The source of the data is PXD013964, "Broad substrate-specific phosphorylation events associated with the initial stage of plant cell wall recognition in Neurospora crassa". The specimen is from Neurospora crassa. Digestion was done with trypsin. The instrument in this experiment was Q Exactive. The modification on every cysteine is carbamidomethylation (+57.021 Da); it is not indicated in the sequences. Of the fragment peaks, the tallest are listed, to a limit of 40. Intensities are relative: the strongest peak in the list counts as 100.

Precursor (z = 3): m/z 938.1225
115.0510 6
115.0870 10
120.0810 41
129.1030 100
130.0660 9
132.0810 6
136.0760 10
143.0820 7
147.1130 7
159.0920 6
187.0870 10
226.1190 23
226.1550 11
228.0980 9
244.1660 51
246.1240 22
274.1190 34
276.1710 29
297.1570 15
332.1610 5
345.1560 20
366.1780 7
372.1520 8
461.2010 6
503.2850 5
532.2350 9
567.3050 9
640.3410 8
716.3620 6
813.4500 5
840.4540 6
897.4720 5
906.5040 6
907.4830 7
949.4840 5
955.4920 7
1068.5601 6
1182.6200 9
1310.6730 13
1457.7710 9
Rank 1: SWAANDIDFPQASVGAGGIDSLHSATPK
Probability correct: 0.90
Mods: none
Monoisotopic mass: 2811.3464 Da
Mass error: -0.3 ppm
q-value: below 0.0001
From protein: Glycogen debranching enzyme (NCU00743, Q7SED5)
Species: Neurospora crassa
Order not fixed by the main ion series: S1-W2, A4-V14, G15-A16, S21-L22, S24-T26
Ion assignments:
115.0510  internal-GG
115.0870  internal-AA-CO
120.0810  imm F
129.1030  y1-H2O
143.0820  internal-AA
147.1130  y1
159.0920  imm W
226.1190  internal-PQ
226.1550  y2-H2O
244.1660  y2
246.1240  a2
274.1190  b2
297.1570  internal-PQA
345.1560  b3
372.1520  internal-AAND
503.2850  y5
640.3410  y6
840.4540  y8
955.4920  y9
1068.5601  y10
1182.6200  y12
1310.6730  y14